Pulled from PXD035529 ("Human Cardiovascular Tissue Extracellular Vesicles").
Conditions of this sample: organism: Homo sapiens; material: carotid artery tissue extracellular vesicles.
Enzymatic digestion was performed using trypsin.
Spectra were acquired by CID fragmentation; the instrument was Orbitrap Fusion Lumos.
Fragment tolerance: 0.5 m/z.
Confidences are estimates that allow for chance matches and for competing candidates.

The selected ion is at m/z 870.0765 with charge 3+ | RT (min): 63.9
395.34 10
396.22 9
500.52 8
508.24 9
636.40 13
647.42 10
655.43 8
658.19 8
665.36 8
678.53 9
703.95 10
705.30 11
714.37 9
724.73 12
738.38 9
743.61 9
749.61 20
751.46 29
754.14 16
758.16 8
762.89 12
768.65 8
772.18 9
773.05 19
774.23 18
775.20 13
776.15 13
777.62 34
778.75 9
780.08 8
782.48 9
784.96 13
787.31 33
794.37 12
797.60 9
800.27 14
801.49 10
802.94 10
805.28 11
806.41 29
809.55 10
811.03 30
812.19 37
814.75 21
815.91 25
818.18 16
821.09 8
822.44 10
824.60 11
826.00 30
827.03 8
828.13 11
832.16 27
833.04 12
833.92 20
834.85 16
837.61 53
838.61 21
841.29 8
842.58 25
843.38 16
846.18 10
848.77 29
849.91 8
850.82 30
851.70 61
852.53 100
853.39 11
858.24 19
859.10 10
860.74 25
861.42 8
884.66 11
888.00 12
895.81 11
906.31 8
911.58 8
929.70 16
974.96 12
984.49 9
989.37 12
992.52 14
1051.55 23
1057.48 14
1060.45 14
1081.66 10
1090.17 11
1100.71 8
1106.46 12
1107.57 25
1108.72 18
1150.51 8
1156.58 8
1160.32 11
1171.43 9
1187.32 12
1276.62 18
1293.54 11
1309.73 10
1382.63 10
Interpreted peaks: y3 +GM[Dioxidation]R (395.34); y4 +L (508.24); y5 +Q (636.40); y8 +QLD (992.52); y10 +WD (1293.54); y13++ +AQQ (811.03); b16++ (929.70); y6 or b13++ (751.46); y9 or b19++ (1107.57)
Proposed sequence: YTEHSTVGLAQQWDQLDQLGM[Dioxidation]R
Estimated confidence: strong, 85%
Elemental formula: C111H170N32O39S | Calculated monoisotopic mass: 2607.2024 Da | Mass error: +2.0 ppm | Matched intensity: 10% | Backbone bonds with an ion: 7 of 21 | Organism: Homo sapiens | Neutral mass: 2607.208 Da | Residues the ladder does not order: Y1-L9, A10-Q12, W13-D14, Q15-L16, G20-R22